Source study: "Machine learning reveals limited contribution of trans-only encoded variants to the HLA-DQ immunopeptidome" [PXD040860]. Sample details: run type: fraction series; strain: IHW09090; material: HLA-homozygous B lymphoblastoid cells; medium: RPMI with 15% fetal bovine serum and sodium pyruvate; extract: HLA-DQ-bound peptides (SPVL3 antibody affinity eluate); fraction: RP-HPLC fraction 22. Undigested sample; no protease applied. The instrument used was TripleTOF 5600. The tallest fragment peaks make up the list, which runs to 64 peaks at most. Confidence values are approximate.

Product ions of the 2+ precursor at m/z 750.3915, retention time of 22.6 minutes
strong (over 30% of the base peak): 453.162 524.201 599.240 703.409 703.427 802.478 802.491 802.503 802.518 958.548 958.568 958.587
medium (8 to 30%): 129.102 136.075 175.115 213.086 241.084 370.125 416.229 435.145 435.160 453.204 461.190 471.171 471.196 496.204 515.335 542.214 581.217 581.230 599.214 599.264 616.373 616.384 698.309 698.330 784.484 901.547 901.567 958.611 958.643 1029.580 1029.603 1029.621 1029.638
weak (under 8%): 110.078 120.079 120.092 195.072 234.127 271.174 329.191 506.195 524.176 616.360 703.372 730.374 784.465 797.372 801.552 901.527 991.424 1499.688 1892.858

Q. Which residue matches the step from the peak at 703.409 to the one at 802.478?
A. gap=99.069; residue=valine (V); residue mass=99.068

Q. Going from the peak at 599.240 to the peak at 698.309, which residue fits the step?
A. Taking the difference yields 99.069, in agreement with valine (V), residue mass 99.068.

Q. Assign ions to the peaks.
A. 515.335 y4, 616.373 y5, 703.409 y6, 802.478 y7, 901.547 y8, 958.568 y9, 1029.603 y10, 241.084 b2, 370.125 b3, 471.171 b4, 542.214 b5, 599.240 b6, 698.309 b7, 797.372 b8, 271.174 y2-NH3, 784.465 y7-H2O, 453.162 b4-H2O, 524.201 b5-H2O, 581.217 b6-H2O, 213.086 a2

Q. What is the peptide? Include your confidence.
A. [Gln->pyro-Glu]-QEETAGVVSTNLIR
ID confidence: 99%
Also possible: -

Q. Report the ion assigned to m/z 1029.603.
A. That peak, m/z 1029.603, is y10: the last 10 residues (AGVVSTNLIR), charge 1+.

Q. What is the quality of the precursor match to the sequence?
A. We calculate m/z 750.3886, so the error is +3.8 ppm.

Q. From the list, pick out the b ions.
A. b2, b3, b4, b5, b6, b7 and b8.

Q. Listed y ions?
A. y4, y5, y6, y7, y8, y9 and y10.